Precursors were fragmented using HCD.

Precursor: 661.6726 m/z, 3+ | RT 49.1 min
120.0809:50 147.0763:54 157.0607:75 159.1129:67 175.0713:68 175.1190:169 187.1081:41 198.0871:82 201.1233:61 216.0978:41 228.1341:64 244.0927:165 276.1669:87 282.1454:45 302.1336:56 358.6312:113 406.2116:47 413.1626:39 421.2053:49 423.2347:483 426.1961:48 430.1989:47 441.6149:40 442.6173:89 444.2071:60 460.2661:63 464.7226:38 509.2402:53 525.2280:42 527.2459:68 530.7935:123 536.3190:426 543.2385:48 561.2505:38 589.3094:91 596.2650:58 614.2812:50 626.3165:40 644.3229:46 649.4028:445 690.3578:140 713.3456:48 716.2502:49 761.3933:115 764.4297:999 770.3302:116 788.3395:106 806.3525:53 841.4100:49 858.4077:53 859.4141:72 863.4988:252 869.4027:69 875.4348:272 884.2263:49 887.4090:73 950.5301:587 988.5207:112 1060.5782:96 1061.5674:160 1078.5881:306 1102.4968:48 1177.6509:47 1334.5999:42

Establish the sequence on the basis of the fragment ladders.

The 3+ precursor at m/z 661.6726 corresponds to a neutral mass of 1981.996 Da.

The y series is read from the C-terminus and starts from water plus a proton (19.018):
y1 175.1190: +156.1012 = R
y2 276.1669: +101.0479 = T
y3 423.2347: +147.0678 = F
y4 536.3190: +113.0843 = L/I
y5 649.4028: +113.0838 = L/I
y6 764.4297: +115.0269 = D
y7 863.4988: +99.0691 = V
y8 950.5301: +87.0313 = S
y9 1078.5881: +128.0580 = Q
y10 1177.6509: +99.0628 = V
Gap between the last y ion and the whole peptide (MH+): 805.35 = a gap, left open

b series (read from the N-terminus; start 1.007, a proton):
b2 175.0713: +174.0640 = maybe S + S
b 561.2505: +386.1792 = a gap, left open
b 806.3525: +245.1020 = tentatively M + N, order unknown
b 1334.5999: +528.2474 = a gap, left open

These singly charged ions give only part of the sequence: [174.0640][386.1792][245.1020]VQSVDLLFTR. Any L could be I.

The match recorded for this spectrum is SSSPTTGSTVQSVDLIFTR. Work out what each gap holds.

Gap 174.0640 -> SS (174.064)
Gap 386.1792 -> SPTT (386.180)
Gap 245.1020 -> GST (245.101)
Its calculated mass is 1981.996 Da, and the precursor gives 1981.996.

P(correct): 0.99
Peaks accounted for: 764.43: y6; 950.53: y8; 423.23: y3; 649.40: y5; 536.32: y4; 1078.59: y9; 863.50: y7; 175.12: y1; 244.09: b3-H2O; 1061.57: y9-NH3; 530.79: y9-H2O^2+; 788.34: b9-H2O; 1060.58: y9-H2O; 276.17: y2; 198.09: int QS-H2O; 157.06: b2-H2O; 887.41: b10-H2O; 175.07: b2; 159.11: int SV-CO; 228.13: int VQ; 201.12: int TV; 444.21: int PTTGS; 302.13: int SVD; 147.08: a2; 806.35: b9; 120.08: imm F; 543.24: b6-H2O; 1102.50: b12-H2O; 1177.65: y10; 406.21: y3-NH3; 1334.60: b14; 216.10: int QS; 187.11: int SV; 561.25: b6